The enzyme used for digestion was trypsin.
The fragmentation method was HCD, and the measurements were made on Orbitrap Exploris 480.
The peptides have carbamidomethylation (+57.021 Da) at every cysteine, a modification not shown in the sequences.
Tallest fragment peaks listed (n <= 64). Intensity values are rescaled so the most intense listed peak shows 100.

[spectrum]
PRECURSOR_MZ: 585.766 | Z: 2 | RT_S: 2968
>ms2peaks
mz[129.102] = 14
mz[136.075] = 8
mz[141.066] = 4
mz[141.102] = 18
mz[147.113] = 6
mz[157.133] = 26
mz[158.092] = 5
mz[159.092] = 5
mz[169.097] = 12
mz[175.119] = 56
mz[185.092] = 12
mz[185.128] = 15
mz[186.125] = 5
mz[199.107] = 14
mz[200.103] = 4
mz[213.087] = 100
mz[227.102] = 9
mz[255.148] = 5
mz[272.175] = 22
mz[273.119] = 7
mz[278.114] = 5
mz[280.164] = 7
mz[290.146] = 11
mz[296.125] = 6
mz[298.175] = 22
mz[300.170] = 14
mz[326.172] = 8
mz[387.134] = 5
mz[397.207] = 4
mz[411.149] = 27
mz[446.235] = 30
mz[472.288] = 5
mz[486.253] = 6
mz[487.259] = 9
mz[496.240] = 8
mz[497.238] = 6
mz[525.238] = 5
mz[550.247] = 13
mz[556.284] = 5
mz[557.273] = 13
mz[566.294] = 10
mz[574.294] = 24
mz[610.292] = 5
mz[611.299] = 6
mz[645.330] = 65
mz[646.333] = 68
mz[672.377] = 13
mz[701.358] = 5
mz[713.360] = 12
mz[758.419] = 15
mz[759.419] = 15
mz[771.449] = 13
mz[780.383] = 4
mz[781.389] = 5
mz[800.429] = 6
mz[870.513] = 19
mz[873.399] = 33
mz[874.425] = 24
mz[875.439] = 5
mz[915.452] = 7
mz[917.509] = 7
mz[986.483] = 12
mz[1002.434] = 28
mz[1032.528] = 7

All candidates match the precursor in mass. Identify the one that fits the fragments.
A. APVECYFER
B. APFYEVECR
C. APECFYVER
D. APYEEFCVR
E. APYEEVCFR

(C)

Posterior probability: 99%
Peaks accounted for:
mz,ion
136.075,immonium Y
141.102,a2
158.092,y1-NH3
169.097,b2
175.119,y1
387.134,internal PEC
550.247,y8²⁺
566.294,y4
713.360,y5
873.399,y6
1002.434,y7